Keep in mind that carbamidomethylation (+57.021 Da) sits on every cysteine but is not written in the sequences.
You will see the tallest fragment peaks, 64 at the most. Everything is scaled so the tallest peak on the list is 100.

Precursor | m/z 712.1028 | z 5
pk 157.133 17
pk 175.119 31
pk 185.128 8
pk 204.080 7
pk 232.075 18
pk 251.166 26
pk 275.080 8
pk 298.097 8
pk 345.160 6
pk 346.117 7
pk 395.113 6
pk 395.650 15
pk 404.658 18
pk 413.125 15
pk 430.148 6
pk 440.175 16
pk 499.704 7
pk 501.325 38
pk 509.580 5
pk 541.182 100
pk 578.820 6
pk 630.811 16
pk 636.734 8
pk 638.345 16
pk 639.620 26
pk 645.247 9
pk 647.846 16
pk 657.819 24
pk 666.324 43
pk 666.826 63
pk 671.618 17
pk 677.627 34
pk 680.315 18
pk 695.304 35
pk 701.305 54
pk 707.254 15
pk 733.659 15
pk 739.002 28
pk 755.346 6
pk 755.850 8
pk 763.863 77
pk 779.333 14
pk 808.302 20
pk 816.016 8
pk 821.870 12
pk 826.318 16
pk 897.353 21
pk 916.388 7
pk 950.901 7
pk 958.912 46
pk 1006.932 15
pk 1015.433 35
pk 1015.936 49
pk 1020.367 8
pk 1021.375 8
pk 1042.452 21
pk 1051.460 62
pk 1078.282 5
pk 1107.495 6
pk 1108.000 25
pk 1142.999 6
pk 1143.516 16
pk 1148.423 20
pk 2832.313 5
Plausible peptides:
1. HCDQPSTATNCAIANGGCDHECQNNKDGLRR (confidence 90%)
PTMs: only the fixed ones
Elemental formula: C136H218N52O53S4
Precursor mass error: -1.9 ppm
Explained intensity: 45%
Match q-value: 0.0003
Organism: Salmo salar
Measured neutral mass: 3555.478 Da
Order not shown by the fragments: H1-C2, P5-T7, N10-C11, I13-A14, N15-D19, H20-E21, C22-D27, G28-R30
Ion assignments:
541.182 b4
763.863 y12^2
1015.936 y17^2 M+1
501.325 y4
1015.433 y17^2
175.119 y1
251.166 y4^2
897.353 b8
1042.452 y18-NH3^2
808.302 b7-H2O
404.658 b7-H2O^2
630.811 y10^2
440.175 b8-H2O^2
826.318 b7
1006.932 y17-NH3^2
413.125 b3
707.254 b6-H2O
275.080 internal-GGC
298.097 b2
636.734 b11^2
755.850 y12-NH3^2 M+1
346.117 internal-NCA
499.704 b9^2
755.346 y12-NH3^2
395.113 b3-H2O
1107.495 y19^2
345.160 internal-CAI
509.580 y12^3

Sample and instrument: Sample: Salmo salar. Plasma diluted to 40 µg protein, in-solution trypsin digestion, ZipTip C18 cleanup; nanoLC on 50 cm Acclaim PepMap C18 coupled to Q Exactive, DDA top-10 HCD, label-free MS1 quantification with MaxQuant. Sample details: material: blood plasma. Digestion: trypsin. Mass spectrometer: Q Exactive.